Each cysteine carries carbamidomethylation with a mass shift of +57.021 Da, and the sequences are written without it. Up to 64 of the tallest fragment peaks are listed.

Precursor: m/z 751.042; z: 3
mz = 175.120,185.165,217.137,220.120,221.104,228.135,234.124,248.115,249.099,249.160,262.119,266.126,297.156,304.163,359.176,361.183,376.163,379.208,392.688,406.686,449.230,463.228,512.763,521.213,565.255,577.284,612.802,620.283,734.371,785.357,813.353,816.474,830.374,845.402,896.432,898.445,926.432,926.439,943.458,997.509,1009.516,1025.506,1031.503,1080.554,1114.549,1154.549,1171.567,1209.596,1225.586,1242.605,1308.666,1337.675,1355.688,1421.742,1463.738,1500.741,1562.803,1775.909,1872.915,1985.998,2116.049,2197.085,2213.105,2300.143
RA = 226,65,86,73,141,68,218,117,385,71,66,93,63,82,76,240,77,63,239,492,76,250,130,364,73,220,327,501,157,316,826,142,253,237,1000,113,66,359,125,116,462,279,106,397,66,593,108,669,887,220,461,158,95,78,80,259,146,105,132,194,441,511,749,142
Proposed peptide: QHLCGPHLVEALYLVCGER
P(correct): 99%
Other candidates: nothing close
PTMs: only the fixed ones
Bonds covered: 13 of 18
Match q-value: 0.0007
From protein: Insulin-1 (Ins1, P01325)
Position in protein: 28-46
Taxon: Mus musculus
Observed mass: 2250.104 Da
Residues whose order the peaks leave open: Q1-H2, C4-H7, Y13-L14
Matched peaks: y1 at 175.120, b2-18 at 248.115, b2-17 at 249.099, b2 at 266.126, y2 at 304.163, y3 at 361.183, b3 at 379.208, b7-18^2+ at 406.686, b8-18^2+ at 463.228, b9-18^2+ at 512.763, y4 at 521.213, b10-18^2+ at 577.284, b11-18^2+ at 612.802, y5 at 620.283, b7-17 at 813.353, b7 at 830.374, y7 at 896.432, b8-17 at 926.432, b8 at 943.458, y8 at 1009.516, b9-17 at 1025.506, y9 at 1080.554, b10-17 at 1154.549, b10 at 1171.567, y10 at 1209.596, b11-17 at 1225.586, b11 at 1242.605, y11 at 1308.666, b12-18 at 1337.675, b12 at 1355.688, y12 at 1421.742, b13-18 at 1500.741, y16 at 1872.915, y17 at 1985.998

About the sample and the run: Sample: Mus musculus. The sample: strain: NOD; material: pancreatic islets. The peptides result from digestion with trypsin. These spectra were measured on timsTOF. These are deconvoluted peaks, so an ion of higher charge, the precursor included, can appear at its 1+ m/z.